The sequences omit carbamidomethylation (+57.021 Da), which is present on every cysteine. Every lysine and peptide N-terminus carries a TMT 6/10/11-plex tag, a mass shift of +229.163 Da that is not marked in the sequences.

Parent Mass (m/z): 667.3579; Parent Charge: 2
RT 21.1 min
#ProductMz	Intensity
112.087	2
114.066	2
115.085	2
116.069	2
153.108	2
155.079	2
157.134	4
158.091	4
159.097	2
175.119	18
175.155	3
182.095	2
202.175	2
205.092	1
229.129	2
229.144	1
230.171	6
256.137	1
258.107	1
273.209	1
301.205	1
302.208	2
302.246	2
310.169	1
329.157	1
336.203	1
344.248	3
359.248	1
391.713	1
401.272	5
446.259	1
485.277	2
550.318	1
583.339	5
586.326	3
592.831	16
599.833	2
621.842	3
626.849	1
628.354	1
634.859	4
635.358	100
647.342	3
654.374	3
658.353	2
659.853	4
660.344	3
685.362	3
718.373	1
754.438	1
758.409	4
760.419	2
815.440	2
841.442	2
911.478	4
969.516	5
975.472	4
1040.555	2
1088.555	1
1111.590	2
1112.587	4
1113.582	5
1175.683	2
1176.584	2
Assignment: AQM[+15.9949]AAQELAR
Confidence: 99%
Modifications: oxidation on M3; Theoretical neutral mass: 1332.7023 Da; Error: -0.8 ppm; Share of listed intensity explained: 60%; Bond coverage: 7 of 9; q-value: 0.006; Source protein: Glucosidase II beta subunit N-terminal domain-containing protein (HaLaN_26976, A0A6A0A7H2); Position in protein: 140-149
Labelled peaks: 112.09 = immonium R-NH3 | 158.09 = y1-NH3 | 175.12 = y1 | 229.13 = y2-NH3 | 230.17 = whole tag | 273.21 = a1 | 301.21 = b1 | 401.27 = a2 | 583.34 = b4-CH4SO | 635.36 = prec-CH4SO^2 | 647.34 = b4 | 654.37 = b5-CH4SO | 658.35 = prec-H2O^2 | 718.37 = b5 | 758.41 = y7 | 911.48 = b7-CH4SO | 975.47 = b7 | 1088.56 = b8

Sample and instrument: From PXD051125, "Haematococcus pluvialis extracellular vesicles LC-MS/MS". EVs isolated from culture medium; proteins extracted with an exosome protein kit, reduced with DTT, alkylated with iodoacetamide, trypsin digested, C18 desalted, TMT labelled, HPLC fractionated, LC-MS/MS, MaxQuant. Experimental condition: organism: Haematococcus pluvialis; material: extracellular vesicles from culture medium; treatment: high light (350 µmol/m2/s) and sodium acetate (45 mM) stress; extract: exosome protein extraction kit, tryptic peptides; method: TMT labelling, HPLC fractionation, LC-MS/MS. Digested with trypsin.